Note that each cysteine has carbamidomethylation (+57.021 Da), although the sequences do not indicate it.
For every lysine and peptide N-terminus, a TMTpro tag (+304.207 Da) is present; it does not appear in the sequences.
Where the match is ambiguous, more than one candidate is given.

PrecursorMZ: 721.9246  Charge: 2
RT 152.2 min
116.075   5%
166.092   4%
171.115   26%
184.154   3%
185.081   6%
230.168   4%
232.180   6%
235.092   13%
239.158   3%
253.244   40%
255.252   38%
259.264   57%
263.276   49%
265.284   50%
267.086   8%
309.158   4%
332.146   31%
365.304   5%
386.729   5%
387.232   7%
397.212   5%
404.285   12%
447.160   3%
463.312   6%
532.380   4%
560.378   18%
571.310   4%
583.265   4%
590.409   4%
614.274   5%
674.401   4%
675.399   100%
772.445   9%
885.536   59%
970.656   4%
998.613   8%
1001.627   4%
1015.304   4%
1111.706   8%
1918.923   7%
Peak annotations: 235.092 [y2] | 332.146 [y3] | 404.285 [b1] | 532.380 [a3] | 560.378 [b3] | 675.399 [b4] | 772.445 [b5] | 885.536 [b6] | 998.613 [b7] | 1111.706 [b8]
Putative peptide: VGVDPLIIPTD [99%]
Modified residues: only the fixed ones
Error: -0.4 ppm
Matched intensity: 41%
Source protein: Xaa-Pro aminopeptidase 1 (Xpnpep1, A0A8C2MYB7)
Protein's organism: Cricetulus griseus
Precursor neutral mass: 1441.835 Da
Order not fixed by the main ion series: G2-V3, T10-D11

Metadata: Sample origin: Cricetulus griseus. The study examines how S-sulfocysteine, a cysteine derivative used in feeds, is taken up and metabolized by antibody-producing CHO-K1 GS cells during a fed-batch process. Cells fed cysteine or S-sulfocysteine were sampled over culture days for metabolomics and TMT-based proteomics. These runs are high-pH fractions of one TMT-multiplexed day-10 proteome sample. Conditions of this sample: run type: fraction series; strain: CHO-K1 GS; material: cells; extract: tryptic peptides, high pH reversed-phase fraction; fraction: fraction 2. Proteolysis was carried out with trypsin. Acquired on timsTOF Pro.